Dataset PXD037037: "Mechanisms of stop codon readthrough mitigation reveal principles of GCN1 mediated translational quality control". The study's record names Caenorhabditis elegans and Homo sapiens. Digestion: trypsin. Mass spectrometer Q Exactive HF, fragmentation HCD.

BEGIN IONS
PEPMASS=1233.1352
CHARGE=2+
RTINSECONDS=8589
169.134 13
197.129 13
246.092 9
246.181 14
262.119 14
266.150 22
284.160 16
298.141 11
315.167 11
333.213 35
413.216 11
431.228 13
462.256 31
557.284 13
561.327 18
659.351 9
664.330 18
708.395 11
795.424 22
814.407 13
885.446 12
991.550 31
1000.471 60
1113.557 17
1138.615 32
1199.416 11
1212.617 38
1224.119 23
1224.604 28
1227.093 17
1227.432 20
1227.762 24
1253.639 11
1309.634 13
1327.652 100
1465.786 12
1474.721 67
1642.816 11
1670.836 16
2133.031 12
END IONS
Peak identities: 246.181 y2 | 333.213 y3 | 462.256 y4 | 561.327 y5 | 708.395 y6 | 795.424 y7 | 991.550 y9 | 1138.615 y10 | 1253.639 y11 | 1465.786 y13 | 814.407 b7 | 885.446 b8 | 1000.471 b9 | 1113.557 b10 | 1212.617 b11 | 1327.652 b12 | 664.330 b12^2 | 1474.721 b13 | 1670.836 b15 | 2133.031 b19 | 1309.634 b12-18 | 1224.119 prec-18^2 | 1224.604 prec-17^2 | 169.134 int PV-28 | 197.129 int PV | 266.150 int PVS-18 | 284.160 int PVS | 431.228 int FPVS
Proposed sequence: EAREQTVADLVDFPVSFVESVK
Conf.: secure, 99%
Runners-up: none in contention
Modified residues: none; Error: +3.0 ppm; Matched intensity: 81%; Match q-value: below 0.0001; Residues whose order the peaks leave open: E1-V7, P14-V15, V21-K22